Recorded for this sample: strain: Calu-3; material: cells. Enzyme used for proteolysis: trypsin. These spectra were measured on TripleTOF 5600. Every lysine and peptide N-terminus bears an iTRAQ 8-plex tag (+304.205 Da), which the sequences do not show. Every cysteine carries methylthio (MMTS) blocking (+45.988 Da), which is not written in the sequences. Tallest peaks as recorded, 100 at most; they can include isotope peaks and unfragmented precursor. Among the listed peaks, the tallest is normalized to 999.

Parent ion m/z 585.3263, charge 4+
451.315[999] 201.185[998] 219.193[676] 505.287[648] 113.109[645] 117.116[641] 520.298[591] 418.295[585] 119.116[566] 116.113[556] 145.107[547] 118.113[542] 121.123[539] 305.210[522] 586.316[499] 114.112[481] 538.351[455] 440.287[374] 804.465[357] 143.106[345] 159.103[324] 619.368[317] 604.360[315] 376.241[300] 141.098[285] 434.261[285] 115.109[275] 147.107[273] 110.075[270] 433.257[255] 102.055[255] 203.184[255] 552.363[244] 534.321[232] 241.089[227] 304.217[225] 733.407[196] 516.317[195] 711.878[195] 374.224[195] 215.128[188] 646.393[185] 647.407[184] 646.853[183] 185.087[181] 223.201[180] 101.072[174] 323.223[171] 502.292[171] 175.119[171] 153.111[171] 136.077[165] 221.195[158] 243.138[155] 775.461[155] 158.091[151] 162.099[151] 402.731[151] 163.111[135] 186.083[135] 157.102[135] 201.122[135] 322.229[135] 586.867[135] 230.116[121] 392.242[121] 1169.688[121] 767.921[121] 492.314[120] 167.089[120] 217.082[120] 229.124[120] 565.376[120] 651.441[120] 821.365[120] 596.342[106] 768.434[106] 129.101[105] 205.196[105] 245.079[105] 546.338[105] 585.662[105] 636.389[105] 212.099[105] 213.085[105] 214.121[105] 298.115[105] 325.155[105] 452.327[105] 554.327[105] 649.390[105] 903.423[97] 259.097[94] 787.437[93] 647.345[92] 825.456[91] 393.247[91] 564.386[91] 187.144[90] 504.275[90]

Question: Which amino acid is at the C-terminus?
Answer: The residue is lysine (K).

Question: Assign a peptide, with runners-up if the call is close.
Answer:
1. SQVNALEGELEEQRK: firm, 99%

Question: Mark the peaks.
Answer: immonium E at 102.055; reporter at 113.109; reporter at 114.112; reporter at 115.109; reporter at 116.113; reporter at 117.116; reporter at 118.113; reporter at 119.116; y2^2 at 304.217; tag ion at 305.210; b1 at 392.242; y1 at 451.315; a2 at 492.314; b2-H2O at 502.292; b2 at 520.298; b3 at 619.368; y8^2 at 646.853; b4 at 733.407; y10^2 at 767.921; b5-NH3 at 787.437; b5 at 804.465

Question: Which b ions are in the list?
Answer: b1, b2, b3, b4 and b5.

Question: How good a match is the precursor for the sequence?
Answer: From the calculated m/z, 585.3260, an error of +0.5 ppm follows.

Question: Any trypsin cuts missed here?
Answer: 1, on the C-terminal side of R14.

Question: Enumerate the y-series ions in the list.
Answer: y1, y2, y8 and y10.